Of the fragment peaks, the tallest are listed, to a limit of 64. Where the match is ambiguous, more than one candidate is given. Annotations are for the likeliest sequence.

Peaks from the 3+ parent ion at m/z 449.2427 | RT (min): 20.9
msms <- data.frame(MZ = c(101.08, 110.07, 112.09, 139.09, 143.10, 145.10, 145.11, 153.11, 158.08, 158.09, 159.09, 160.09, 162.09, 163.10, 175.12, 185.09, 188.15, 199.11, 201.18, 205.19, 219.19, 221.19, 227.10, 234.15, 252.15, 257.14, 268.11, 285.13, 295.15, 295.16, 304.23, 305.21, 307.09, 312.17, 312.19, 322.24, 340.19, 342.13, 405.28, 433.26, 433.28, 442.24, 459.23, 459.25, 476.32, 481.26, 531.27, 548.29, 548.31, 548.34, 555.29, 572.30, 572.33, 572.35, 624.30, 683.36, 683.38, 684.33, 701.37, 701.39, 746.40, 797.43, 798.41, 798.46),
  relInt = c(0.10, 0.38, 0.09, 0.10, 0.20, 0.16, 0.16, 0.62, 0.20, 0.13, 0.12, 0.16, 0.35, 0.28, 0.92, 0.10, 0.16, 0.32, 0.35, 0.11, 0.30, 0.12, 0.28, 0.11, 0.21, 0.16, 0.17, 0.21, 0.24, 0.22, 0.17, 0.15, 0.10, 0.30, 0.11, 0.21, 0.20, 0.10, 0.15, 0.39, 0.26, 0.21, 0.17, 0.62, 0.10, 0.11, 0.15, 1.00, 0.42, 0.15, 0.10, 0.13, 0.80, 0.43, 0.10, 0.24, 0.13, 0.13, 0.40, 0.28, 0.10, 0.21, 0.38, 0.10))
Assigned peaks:
m/z 175.12: y1 +R
m/z 312.17: y2 +H
m/z 459.25: y3 +F
m/z 572.33: y4 +L
m/z 701.37: y5 +E
m/z 798.41: y6 +P
m/z 433.28: b1 +(itraq8)-Q
m/z 548.29: b2 +D
m/z 158.09: y1-17
m/z 295.15: y2-17
m/z 555.29: y4-17
m/z 683.36: y5-18
m/z 684.33: y5-17
m/z 531.27: b2-17
m/z 405.28: a1
m/z 340.19: int. PEL
m/z 110.07: immonium H
m/z 112.09: immonium R-17
m/z 305.21: tag ion
Candidate peptides:
* (itraq8)-QDPELFHR | firm, 99%
Calculated monoisotopic mass: 1344.7093 Da
Error: -2.2 ppm
Matched intensity: 42%
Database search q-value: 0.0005
Precursor neutral mass: 1344.706 Da
Residues the ladder does not order: none

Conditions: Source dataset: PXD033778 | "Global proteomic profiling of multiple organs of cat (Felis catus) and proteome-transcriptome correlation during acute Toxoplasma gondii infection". Origin (species): Felis catus. Sample conditions: time: 7 days post-infection. The protein sample was treated with trypsin for digestion. The instrument was TripleTOF 5600.